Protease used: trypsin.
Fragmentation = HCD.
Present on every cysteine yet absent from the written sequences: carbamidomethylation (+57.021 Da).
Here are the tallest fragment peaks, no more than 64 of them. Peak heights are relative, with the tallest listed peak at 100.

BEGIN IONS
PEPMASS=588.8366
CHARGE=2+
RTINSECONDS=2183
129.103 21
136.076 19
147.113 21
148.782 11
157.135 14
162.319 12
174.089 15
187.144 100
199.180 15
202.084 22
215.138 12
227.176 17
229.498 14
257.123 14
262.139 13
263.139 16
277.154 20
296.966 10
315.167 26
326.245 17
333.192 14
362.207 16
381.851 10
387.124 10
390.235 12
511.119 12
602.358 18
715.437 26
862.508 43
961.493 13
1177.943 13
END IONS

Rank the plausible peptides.
NSLFLINIDK
How sure: 99%

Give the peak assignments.
m/z 147.113: y1
m/z 262.139: y2
m/z 602.358: y5
m/z 715.437: y6
m/z 862.508: y7
m/z 202.084: b2
m/z 315.167: b3
m/z 129.103: y1-H2O
m/z 174.089: a2

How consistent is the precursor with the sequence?
Theoretical m/z = 588.8348, thus error = +3.1 ppm.

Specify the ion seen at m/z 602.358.
m/z 602.358 is assigned as y5, that is, the last 5 residues (INIDK), charge 1+.